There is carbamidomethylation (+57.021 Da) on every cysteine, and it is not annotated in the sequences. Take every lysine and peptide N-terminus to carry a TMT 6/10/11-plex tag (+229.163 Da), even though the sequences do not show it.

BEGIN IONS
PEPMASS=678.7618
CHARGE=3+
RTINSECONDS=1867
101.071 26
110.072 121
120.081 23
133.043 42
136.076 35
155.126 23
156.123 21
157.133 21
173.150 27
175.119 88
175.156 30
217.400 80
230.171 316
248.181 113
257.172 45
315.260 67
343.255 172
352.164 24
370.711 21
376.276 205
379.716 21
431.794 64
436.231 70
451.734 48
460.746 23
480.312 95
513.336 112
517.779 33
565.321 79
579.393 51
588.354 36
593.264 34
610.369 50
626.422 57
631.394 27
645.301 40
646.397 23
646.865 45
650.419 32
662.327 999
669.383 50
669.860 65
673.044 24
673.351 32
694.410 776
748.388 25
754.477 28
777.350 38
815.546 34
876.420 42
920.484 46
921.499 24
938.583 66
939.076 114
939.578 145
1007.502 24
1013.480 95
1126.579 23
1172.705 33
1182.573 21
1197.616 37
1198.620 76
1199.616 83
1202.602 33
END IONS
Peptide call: LKDLEDKEK (very likely, 90%)
Mods: only the fixed ones | Monoisotopic mass: 2033.2544 Da | Share of listed intensity explained: 18% | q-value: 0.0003
Assigned peaks:
376.276  y1
431.794  y3 2+
610.369  y6 2+
343.255  b1
815.546  b3
1172.705  b6
315.260  a1
230.171  cleaved tag
Likely co-fragmented peptide: LHVDPENFR (2+), giving y1 175.119, y3 436.231, b2 480.312, y5 662.327, b4 694.410, y6 777.350, y7 876.420, y8 1013.480

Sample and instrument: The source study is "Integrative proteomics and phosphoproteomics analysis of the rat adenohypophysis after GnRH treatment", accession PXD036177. The specimen is from Rattus norvegicus. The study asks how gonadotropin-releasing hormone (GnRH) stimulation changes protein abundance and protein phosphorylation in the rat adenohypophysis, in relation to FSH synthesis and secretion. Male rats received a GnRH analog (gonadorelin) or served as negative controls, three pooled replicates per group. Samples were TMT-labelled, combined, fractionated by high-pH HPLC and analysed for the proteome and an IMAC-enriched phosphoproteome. The sample: material: adenohypophysis; multiplexed conditions: negative control and GnRH (gonadorelin) treated. The protease used was trypsin. Instrument and fragmentation method: Q Exactive HF, HCD.